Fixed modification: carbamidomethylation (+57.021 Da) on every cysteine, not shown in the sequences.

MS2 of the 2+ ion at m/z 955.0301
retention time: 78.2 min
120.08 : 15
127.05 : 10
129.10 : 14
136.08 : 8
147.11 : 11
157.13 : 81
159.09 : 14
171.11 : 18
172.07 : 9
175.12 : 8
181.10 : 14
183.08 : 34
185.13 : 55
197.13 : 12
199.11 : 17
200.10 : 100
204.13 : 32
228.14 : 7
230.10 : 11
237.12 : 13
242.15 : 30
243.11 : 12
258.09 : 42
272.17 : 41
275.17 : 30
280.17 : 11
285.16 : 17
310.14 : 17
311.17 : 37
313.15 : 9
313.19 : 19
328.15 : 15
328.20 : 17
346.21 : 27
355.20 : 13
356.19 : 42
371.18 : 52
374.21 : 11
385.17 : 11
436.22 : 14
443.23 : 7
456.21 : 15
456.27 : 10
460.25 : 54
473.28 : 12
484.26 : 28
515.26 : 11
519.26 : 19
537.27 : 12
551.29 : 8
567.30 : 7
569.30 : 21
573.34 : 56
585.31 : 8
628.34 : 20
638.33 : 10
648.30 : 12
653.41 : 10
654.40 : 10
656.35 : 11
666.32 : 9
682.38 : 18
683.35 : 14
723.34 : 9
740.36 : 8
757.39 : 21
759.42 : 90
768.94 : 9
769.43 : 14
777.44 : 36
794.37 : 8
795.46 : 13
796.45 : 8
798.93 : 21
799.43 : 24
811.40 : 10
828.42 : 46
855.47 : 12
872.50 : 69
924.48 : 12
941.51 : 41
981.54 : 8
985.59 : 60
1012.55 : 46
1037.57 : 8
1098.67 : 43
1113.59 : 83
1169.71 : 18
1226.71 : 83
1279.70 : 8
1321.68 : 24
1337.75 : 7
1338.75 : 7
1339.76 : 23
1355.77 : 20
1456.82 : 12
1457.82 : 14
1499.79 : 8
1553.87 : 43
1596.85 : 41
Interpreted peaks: 147.11 (y1 +K), 204.13 (y2 +G), 275.17 (y3 +A), 346.21 (y4 +A), 460.25 (y5 +N), 573.34 (y6 +L), 759.42 (y7 +W), 872.50 (y8 +L), 985.59 (y9 +L), 1098.67 (y10 +L), 1169.71 (y11 +A), 1355.77 (y13 +EG), 1456.82 (y14 +T), 1553.87 (y15 +P), 777.44 (y15 2+), 185.13 (b2 +AL), 242.15 (b3 +G), 356.19 (b4 +N), 740.36 (b8), 811.40 (b9 +A), 924.48 (b10 +L), 1037.57 (b11 +L), 129.10 (y1-H2O), 328.20 (y4-H2O), 443.23 (y5-NH3), 855.47 (y8-NH3), 1337.75 (y13-H2O), 1338.75 (y13-NH3), 436.22 (b5-NH3), 537.27 (b6-NH3), 666.32 (b7-NH3), 723.34 (b8-NH3), 794.37 (b9-NH3), 157.13 (a2), 171.11 (int(LG)), 172.07 (int(GN)), 181.10 (int(PT-H2O)), 199.11 (int(PT)), 228.14 (int(LN)), 285.16 (int(LGN)), 310.14 (int(PTE-H2O)), 313.15 (int(NPT)), 328.15 (int(PTE)), 385.17 (int(PTEG)), 456.21 (int(PTEGA)), 569.30 (int(PTEGAL)), 159.09 (Imm-W), 1457.82 (y14 M+1)
Putative IDs:
#1 ALGNPTEGALLLWLNAAGK, very high
PTMs: none | Molecular formula: C87H141N23O25 | Theoretical neutral mass: 1908.0469 Da | Precursor mass error: -0.7 ppm | Intensity explained: 50% | Bond coverage: 16 of 18 | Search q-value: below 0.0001 | Observed mass: 1908.046 Da | Order not shown by the fragments: A1-L2, E7-G8
Likely co-fragmented peptide: AQLPCLLTALAELNEPR, 2+, precursor 955.02. Ions: 175.12 (y1), 200.10 (b2), 272.17 (y2), 313.19 (b3), 515.26 (y4), 628.34 (y5), 757.39 (y6), 828.42 (y7), 941.51 (y8), 1012.55 (y9), 1113.59 (y10), 1339.76 (y12), 1499.79 (y13), 1596.85 (y14)

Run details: Digest: trypsin. Note that the data were acquired on Orbitrap Fusion Lumos with HCD fragmentation.